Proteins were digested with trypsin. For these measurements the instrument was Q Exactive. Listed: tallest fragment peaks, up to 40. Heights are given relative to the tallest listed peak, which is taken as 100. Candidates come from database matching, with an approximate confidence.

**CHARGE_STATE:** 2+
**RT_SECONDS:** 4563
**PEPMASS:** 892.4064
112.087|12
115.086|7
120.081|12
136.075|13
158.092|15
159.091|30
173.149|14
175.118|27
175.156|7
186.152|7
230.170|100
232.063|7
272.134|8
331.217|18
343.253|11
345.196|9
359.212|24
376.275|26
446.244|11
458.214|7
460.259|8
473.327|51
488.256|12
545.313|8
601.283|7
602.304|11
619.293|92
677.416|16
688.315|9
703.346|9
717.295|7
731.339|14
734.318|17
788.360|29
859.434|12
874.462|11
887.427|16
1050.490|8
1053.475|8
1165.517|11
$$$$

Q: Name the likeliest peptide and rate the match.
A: [TMT6plex]-EENEGVYN[Deamidated]GSWGGR
Posterior probability: 0.99

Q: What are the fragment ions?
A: imm. R-NH3 (112.087), imm. Y (136.075), y1-NH3 (158.092), imm. W (159.091), y1 (175.118), tag ion (230.170), y3-NH3 (272.134), a1 (331.217), b1 (359.212), y4-NH3 (458.214), a2 (460.259), b2 (488.256), y6-H2O (601.283), y6 (619.293), a4 (703.346), y7-NH3 (717.295), b4 (731.339), y7 (734.318), b5 (788.360), a6 (859.434), b6 (887.427), b7 (1050.490), y10 (1053.475), b8 (1165.517)